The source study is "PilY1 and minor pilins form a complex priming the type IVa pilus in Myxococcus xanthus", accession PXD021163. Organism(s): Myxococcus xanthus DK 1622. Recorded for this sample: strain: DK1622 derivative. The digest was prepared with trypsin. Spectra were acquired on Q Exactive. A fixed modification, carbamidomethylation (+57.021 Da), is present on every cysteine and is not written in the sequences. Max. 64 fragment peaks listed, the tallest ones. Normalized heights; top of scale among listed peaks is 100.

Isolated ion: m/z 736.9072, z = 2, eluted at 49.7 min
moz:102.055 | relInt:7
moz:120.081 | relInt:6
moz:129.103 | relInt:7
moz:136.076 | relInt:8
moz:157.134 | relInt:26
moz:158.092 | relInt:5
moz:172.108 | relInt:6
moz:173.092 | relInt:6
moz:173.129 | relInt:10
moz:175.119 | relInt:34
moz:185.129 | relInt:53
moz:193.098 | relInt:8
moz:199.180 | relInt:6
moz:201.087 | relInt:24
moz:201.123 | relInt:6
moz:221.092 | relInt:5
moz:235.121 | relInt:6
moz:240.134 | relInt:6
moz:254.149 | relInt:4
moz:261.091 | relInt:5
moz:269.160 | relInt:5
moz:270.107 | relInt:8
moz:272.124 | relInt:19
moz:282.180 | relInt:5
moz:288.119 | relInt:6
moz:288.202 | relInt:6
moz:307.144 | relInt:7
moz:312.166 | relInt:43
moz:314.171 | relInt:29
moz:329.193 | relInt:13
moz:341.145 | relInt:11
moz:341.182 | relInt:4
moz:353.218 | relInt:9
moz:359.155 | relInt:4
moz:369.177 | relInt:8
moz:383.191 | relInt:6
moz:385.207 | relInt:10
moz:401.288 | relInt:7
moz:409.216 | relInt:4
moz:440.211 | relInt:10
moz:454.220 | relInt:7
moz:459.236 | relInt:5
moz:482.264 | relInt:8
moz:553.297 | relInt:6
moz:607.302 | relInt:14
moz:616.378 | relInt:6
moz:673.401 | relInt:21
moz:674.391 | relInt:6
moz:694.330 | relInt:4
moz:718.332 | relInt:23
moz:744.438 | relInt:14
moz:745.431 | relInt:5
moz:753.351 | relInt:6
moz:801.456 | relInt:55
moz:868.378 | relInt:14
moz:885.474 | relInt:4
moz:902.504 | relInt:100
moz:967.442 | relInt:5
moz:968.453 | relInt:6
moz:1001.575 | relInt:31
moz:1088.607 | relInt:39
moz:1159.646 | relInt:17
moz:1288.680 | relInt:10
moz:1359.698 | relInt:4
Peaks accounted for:
175.12,y1
288.20,y2
401.29,y3
616.38,y5
673.40,y6
744.44,y7
801.46,y8
902.50,y9
1001.58,y10
1088.61,y11
1159.65,y12
1288.68,y13
185.13,b2
314.17,b3
385.21,b4
158.09,y1-17
885.47,y9-17
553.30,b6-18
157.13,a2
173.09,internal AE-28
173.13,internal VT-28
201.09,internal AE
201.12,internal VT
270.11,internal EAS-18
272.12,internal AEA
288.12,internal EAS
359.16,internal AEAS
102.06,immonium E
Assignment: IAEASVTGAGTNLIR (99%)
Modifications: none | Chemical formula: C62H109N19O22 | Calculated monoisotopic mass: 1471.7995 Da | Precursor mass error: +0.3 ppm | Intensity explained: 65% | Bond coverage: 12 of 14 | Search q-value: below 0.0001 | Observed mass: 1471.800 Da | Order taken from the database: I1-A2, T11-N12